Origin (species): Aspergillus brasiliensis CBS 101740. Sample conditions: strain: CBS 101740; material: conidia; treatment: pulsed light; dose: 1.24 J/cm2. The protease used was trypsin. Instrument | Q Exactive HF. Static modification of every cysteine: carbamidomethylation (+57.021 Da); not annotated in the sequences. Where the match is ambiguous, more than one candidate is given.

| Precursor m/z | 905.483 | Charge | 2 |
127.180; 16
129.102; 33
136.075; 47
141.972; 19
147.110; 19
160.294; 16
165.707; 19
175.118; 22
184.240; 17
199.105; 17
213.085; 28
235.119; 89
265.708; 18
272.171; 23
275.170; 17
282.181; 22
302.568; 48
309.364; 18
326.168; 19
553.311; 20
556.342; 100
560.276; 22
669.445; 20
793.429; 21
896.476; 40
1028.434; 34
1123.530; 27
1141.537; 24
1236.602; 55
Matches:
  HPWDDITYLLPALQK	0.90
PTMs: none
Calculated monoisotopic mass: 1808.9461 Da
Matched intensity: 58%
Backbone bonds with an ion: 6 of 14
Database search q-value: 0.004
Taxon: Aspergillus brasiliensis
Order taken from the database: H1-P2, W3-Y8, P11-L13
Interpreted peaks:
127.180; 16 [none]
129.102; 33 [y1-H2O]
136.075; 47 [imm Y]
141.972; 19 [none]
147.110; 19 [y1]
160.294; 16 [none]
165.707; 19 [none]
175.118; 22 [none]
184.240; 17 [none]
199.105; 17 [none]
213.085; 28 [none]
235.119; 89 [b2]
265.708; 18 [none]
272.171; 23 [none]
275.170; 17 [y2]
282.181; 22 [internal-LPA]
302.568; 48 [none]
309.364; 18 [none]
326.168; 19 [none]
553.311; 20 [none]
556.342; 100 [y5]
560.276; 22 [none]
669.445; 20 [none]
793.429; 21 [none]
896.476; 40 [precursor-H2O(2+)]
1028.434; 34 [b8]
1123.530; 27 [b9-H2O]
1141.537; 24 [b9]
1236.602; 55 [b10-H2O]